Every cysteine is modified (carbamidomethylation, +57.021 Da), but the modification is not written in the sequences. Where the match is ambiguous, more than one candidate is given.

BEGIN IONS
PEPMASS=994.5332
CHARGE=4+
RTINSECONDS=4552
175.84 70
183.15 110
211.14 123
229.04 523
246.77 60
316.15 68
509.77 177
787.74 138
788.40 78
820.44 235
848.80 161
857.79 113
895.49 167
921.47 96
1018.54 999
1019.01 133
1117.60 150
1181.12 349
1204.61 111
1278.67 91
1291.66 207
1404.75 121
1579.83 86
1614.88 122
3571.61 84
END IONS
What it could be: {"VDTVSEKPREEPVLKEEAPVQPILSSVPTTEVSTGVK": 0.90}
Molecular formula: C174H292N44O61; Source protein: Histone-lysine N-methyltransferase NSD3 (NSD3, Q9BZ95); Position in protein: 231-267; Protein's organism: Homo sapiens
Matched peaks: internal PI-CO = 183.15, internal PI = 211.14, b3 = 316.15, y10(2+) = 509.77, b21(3+) = 787.74, y8 = 820.44, b23(3+) = 857.79, b24(3+) = 895.49, y9 = 921.47, y10 = 1018.54, b18(2+) = 1019.01, y11 = 1117.60, b21(2+) = 1181.12, y13 = 1291.66, y14 = 1404.75, b14 = 1579.83, y16 = 1614.88

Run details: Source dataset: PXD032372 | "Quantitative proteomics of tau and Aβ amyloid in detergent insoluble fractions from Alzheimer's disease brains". This sample is of Homo sapiens origin. Conditions of this sample: material: frontal cortex; clinical group: Alzheimer's disease. The enzyme used for digestion was trypsin. Acquired on Orbitrap Eclipse with HCD.